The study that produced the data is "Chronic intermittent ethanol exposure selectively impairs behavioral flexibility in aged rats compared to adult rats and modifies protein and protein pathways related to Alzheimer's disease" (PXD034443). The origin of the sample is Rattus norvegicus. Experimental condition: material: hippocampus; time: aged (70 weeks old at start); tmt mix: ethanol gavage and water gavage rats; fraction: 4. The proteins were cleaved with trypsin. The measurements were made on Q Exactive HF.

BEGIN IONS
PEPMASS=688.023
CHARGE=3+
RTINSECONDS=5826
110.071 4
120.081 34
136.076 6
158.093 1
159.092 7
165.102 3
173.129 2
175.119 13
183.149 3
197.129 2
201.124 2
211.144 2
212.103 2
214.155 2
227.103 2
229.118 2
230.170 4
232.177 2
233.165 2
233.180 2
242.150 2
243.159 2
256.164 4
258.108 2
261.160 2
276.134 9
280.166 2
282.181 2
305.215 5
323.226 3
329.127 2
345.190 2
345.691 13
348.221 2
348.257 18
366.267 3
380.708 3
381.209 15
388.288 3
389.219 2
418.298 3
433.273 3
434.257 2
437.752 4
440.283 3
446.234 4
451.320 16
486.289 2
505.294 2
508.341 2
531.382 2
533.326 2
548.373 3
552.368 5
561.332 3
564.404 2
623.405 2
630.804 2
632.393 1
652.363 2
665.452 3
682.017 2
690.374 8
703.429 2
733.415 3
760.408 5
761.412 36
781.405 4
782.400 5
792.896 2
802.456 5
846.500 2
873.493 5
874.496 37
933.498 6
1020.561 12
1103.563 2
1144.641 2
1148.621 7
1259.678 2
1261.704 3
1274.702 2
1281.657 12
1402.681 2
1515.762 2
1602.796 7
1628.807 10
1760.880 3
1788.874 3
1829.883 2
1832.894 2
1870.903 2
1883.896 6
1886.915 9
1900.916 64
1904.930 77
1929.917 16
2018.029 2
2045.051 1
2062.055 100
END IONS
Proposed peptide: [TMTpro]-EAFETGGLEAALSWVR with a sodium ion in place of a proton (+21.982 Da); the site is not settled (tentative)
Ions assigned: 2062.055 precursor+; 120.081 immonium F; 175.119 y1+; 1281.657 y12+; 1628.807 y15+; 159.092 immonium W; 1602.796 b13+; 305.215 cleaved tag; 802.456 y7+; 781.405 b4+; 1788.874 b14+; 1760.880 a14+; 652.363 b3+; 1515.762 b12+; 505.294 b2+; 434.257 b1+; 682.017 precursor-H2O+++; 1402.681 b11+; 158.093 y1-NH3+